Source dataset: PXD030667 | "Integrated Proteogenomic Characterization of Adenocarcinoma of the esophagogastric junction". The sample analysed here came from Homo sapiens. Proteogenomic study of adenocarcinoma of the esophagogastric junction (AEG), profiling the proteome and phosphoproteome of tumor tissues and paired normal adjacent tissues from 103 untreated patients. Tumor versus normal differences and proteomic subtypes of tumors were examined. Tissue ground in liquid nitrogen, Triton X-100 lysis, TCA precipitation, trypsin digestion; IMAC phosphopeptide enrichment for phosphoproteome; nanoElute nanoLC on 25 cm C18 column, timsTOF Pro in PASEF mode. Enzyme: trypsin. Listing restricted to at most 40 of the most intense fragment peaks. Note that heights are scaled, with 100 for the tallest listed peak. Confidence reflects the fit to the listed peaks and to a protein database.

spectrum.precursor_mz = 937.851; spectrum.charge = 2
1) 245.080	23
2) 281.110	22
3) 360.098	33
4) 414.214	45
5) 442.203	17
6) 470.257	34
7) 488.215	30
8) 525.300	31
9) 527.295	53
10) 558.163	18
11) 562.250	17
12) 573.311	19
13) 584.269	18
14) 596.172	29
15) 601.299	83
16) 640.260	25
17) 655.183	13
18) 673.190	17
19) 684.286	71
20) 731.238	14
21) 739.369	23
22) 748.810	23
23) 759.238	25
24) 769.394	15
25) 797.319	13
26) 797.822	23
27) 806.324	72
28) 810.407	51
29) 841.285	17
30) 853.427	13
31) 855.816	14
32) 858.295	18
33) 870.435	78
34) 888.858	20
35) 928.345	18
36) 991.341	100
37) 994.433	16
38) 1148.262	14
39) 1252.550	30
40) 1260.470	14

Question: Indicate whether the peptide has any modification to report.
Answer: Reportable modification: yes; phosphorylation on S9.

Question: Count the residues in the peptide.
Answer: It contains 15 residues.

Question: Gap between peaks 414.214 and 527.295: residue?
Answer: The gap comes to 113.081. The residue that fits is leucine or isoleucine (L/I), residue mass 113.084.

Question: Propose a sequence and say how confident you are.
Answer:
#1 IYHLPDAES[Phospho]DEDEDF: 99%

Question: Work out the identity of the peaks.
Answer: 281.110 is y2, 360.098 is int. DED, 414.214 is b3, 527.295 is b4, 562.250 is b10-H3PO4^2, 684.286 is b12-H3PO4^2, 739.369 is b6, 748.810 is b13-H3PO4^2, 806.324 is b14-H3PO4^2, 810.407 is b7, 888.858 is p-H3PO4^2

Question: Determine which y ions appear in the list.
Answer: y2.

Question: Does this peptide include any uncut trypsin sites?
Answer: No.

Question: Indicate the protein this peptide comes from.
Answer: Septin-2 (SEPTIN2, Q15019), residues 210 to 224.

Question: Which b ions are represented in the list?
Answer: b3, b4, b6 and b7.